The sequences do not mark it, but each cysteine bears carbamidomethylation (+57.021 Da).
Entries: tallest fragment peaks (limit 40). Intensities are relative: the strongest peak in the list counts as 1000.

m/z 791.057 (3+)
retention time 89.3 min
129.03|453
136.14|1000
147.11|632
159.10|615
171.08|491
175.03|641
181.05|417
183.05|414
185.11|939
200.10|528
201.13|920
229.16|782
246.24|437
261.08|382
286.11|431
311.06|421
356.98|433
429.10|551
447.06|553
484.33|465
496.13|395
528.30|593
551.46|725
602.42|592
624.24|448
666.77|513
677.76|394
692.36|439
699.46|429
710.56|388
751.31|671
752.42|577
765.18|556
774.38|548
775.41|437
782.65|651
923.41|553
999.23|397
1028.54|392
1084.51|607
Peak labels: y1 (175.03); y5 (551.46); y9 (923.41); y15^2 (751.31); b2 (229.16); b3 (286.11); a2 (201.13)
Top candidate: LDGADTALLHAVAAEEGSVSTGMR
Probability correct: 90%
Mods: none
Chemical formula: C98H163N29O37S
Intensity explained: 22%
Order not shown by the fragments: L1-D2, A4-L9, H10-E15, E16-V19, S20-M23

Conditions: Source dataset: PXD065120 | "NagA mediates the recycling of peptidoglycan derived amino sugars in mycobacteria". organism=Mycolicibacterium smegmatis. Sample conditions: material: whole cells; medium: Middlebrook 7H9; time: mid-exponential phase (OD600 0.8); genotype: nagA deletion mutant. Proteins were digested with trypsin. Recorded on Orbitrap Fusion. Expect fragment mass errors of up to 0.5 m/z.